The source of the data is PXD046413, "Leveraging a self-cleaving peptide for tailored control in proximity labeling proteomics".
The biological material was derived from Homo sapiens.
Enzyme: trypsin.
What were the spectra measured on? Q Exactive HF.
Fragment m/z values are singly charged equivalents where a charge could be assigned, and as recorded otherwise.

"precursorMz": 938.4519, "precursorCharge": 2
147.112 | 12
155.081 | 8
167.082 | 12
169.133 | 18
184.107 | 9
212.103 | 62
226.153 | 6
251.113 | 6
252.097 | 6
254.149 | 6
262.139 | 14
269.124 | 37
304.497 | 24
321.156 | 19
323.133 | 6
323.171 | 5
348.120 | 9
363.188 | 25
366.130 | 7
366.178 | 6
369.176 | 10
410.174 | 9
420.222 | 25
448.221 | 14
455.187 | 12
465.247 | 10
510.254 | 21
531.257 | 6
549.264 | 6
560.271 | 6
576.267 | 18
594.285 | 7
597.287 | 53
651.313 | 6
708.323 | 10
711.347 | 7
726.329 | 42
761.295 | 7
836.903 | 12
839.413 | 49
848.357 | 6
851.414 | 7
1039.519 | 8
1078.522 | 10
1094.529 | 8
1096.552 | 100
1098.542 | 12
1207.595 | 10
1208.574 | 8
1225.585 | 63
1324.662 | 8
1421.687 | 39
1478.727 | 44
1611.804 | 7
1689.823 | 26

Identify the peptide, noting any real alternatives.
1) ADPNGPVEGTVIESFTDK, probability 99%

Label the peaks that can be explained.
| m/z | ion |
|---|---|
| 147.112 | y1 |
| 155.081 | GP internal |
| 184.107 | PN-CO internal |
| 212.103 | PN internal |
| 254.149 | GPV internal |
| 262.139 | y2 |
| 269.124 | PNG internal |
| 363.188 | y3 |
| 366.178 | PNGP internal |
| 455.187 | b5 |
| 465.247 | PNGPV internal |
| 510.254 | y4 |
| 594.285 | PNGPVE internal |
| 597.287 | y5 |
| 651.313 | b7 |
| 708.323 | y6-H2O |
| 726.329 | y6 |
| 836.903 | y16-NH3++ |
| 839.413 | y7 |
| 1039.519 | y9 |
| 1096.552 | y10 |
| 1207.595 | y11-H2O |
| 1208.574 | y11-NH3 |
| 1225.585 | y11 |
| 1324.662 | y12 |
| 1478.727 | y14 |
| 1689.823 | y16 |

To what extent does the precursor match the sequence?
Theory gives m/z 938.4522; the error is then -0.3 ppm.

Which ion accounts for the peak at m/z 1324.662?
The ion observed at m/z 1324.662 is y12. It represents the last 12 residues (VEGTVIESFTDK), charge 1+.

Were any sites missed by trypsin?
Zero missed sites.

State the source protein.
Translation initiation factor IF-2, mitochondrial (MTIF2, P46199), residues 349 to 366.